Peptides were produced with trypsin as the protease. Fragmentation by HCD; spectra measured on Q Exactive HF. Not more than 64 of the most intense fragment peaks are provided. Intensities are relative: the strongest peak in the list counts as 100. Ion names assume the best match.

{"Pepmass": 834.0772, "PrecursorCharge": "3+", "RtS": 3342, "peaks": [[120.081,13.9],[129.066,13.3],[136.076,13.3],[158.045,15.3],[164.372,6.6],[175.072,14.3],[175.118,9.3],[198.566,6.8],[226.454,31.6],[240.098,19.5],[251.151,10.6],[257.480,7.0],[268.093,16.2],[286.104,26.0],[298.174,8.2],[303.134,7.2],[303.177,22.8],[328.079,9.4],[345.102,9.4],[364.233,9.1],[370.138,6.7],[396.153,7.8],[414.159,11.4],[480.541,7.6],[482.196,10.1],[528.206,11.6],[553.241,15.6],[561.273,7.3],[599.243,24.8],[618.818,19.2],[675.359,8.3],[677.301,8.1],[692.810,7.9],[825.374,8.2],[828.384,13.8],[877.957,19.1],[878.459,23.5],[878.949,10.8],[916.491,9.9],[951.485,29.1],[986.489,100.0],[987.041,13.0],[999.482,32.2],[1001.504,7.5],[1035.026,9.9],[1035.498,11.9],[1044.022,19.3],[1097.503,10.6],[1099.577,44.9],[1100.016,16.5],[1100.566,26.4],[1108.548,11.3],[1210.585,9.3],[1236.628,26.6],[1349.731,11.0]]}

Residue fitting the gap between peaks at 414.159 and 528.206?
It works out to 114.047, which fits asparagine (N) (residue mass 114.043).

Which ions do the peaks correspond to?
175.118 is y1, 303.177 is y2, 561.273 is y4, 986.489 is y8, 1099.577 is y9, 1236.628 is y10, 618.818 is y10^2, 1349.731 is y11, 675.359 is y11^2, 877.957 is y14^2, 951.485 is y15^2, 1044.022 is y17^2, 158.045 is b1, 286.104 is b2, 414.159 is b3, 528.206 is b4, 599.243 is b5, 1035.026 is y17-H2O^2, 1035.498 is y17-NH3^2, 268.093 is b2-H2O, 396.153 is b3-H2O, 692.810 is b11-NH3^2, 828.384 is prec-NH3^3, 251.151 is int(LH), 364.233 is int(ILH), 120.081 is Imm-F, 136.076 is Imm-Y, 878.459 is y14^2 M+1

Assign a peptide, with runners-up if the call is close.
{"[Formyl]-EQQNAFYEILHLPNLTEEQR": "90%"}

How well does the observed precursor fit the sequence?
The m/z should be 834.0749 in theory, so the error is +2.7 ppm.

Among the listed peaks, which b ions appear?
b1, b2, b3, b4 and b5.

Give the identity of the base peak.
m/z 986.489 is labelled y8, which refers to the last 8 residues (PNLTEEQR), charge 1+.

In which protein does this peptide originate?
Immunoglobulin G-binding protein A (spa, P38507, Staphylococcus aureus), residues 277 to 296.